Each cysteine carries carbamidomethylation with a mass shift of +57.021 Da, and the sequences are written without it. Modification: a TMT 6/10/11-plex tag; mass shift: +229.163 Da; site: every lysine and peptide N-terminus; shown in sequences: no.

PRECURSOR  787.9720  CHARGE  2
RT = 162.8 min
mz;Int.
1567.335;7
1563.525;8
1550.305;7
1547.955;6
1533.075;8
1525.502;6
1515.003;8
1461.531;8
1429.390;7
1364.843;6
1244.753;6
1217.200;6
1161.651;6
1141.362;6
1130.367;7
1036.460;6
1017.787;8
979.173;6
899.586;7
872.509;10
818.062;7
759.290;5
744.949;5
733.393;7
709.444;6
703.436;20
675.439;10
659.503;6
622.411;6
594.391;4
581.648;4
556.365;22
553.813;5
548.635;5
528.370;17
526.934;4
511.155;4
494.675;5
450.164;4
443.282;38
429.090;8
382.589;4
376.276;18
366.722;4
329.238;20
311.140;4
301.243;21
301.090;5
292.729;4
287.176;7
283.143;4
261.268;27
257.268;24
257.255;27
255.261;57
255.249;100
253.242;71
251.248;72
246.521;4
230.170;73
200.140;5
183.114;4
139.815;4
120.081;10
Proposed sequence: VNLFYSFVK (0.99)
Mods: only the fixed ones
Monoisotopic mass: 1573.9274 Da
Mass error: +1.3 ppm
Intensity explained: 30%
Observed mass: 1573.929 Da
Stretches of unproven order: F7-V8
Peak annotations:
imm. F 120.081
intact tag 230.170
a1 301.243
b1 329.238
y1 376.276
b2 443.282
a3 528.370
b3 556.365
y3 622.411
a4 675.439
b4 703.436
y4 709.444
y5 872.509

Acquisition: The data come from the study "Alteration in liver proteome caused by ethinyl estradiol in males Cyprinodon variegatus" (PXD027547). The biological source of the sample is Cyprinodon variegatus. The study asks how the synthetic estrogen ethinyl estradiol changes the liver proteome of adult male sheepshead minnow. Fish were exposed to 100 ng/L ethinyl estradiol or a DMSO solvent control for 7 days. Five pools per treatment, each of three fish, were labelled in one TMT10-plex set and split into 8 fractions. Recorded for this sample: run type: fraction series; material: liver; sex: male; TMT mix: 5 ethinyl estradiol 100 ng/L pools and 5 solvent control (DMSO) pools; time: 7 days exposure. Peptides were generated by digestion with trypsin. Run on LTQ Orbitrap Elite.